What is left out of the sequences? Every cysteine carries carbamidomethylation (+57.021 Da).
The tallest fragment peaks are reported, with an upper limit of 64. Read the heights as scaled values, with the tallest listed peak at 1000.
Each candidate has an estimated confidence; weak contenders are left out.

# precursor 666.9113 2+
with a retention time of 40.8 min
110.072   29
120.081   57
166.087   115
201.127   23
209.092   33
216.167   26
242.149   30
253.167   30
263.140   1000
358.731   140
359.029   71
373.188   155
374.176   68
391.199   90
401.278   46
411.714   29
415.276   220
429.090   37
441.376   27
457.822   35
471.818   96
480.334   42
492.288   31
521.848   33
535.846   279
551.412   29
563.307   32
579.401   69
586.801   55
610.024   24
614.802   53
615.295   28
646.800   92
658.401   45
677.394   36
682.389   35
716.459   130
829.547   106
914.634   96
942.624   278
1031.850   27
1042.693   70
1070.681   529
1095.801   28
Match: VYQVLWKRLK
Conf.: 35%
Competing matches: VYVQLWKRLK (25%)
What each peak is (top candidate):
942.62  y7
471.82  y7(2+)
1070.68  y8
535.85  y8(2+)
263.14  b2
391.20  b3
373.19  b3-H2O
374.18  b3-NH3
658.40  precursor-NH3(2+)

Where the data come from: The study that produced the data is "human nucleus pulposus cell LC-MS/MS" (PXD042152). Species: Homo sapiens. Recorded for this sample: material: nucleus pulposus cells; treatment: antibody immunoprecipitation; extract: co-immunoprecipitate, SDS-PAGE in-gel digest. The peptides come from proteins digested with trypsin. Acquired on Q Exactive with HCD.